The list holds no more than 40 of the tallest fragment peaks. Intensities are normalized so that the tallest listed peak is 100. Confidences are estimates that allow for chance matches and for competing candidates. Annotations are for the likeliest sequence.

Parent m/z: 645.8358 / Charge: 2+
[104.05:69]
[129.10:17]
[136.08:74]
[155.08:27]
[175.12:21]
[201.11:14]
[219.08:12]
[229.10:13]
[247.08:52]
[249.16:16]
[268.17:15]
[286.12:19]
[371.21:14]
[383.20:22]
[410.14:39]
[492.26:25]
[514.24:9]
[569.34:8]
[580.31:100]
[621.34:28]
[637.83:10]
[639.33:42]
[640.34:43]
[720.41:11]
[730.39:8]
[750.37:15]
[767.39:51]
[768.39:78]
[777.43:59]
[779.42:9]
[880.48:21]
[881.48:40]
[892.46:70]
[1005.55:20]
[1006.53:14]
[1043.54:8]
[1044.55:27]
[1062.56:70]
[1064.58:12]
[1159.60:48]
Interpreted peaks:
ion	m/z
imm M	104.05
int(PG)	155.08
y1	175.12
a2	201.11
b2	229.10
int(PGL)	268.17
b3	286.12
int(PGLD)	383.20
b5	514.24
y11 2+	580.31
y5	621.34
y6	720.41
y7	777.43
y8	892.46
y9	1005.55
y10-H2O	1044.55
y10	1062.56
Ranked matches:
- MPGLDGVEFLGR (99%)
Calculated mass: 1289.6438 Da
Backbone bonds with an ion: 8 of 11
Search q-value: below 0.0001
Measured neutral mass: 1289.657 Da
Probably co-isolated: MDYLQFSVMR (2+), giving b2 247.08, b3 410.14, y4 492.26, y5 639.33, y6 767.39, y7 880.48, y8 1043.54

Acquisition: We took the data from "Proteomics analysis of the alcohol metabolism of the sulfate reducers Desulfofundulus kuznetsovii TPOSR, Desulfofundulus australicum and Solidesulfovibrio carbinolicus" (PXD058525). Sample conditions: material: cells; genotype: wild type; treatment: electron donor: methanol; dose: 20 mM; medium: sulfate basal medium with cobalt and vitamin B12; time: mid-exponential phase. Proteins were subjected to digestion with trypsin. Data were collected with HCD fragmentation on Orbitrap Exploris 480.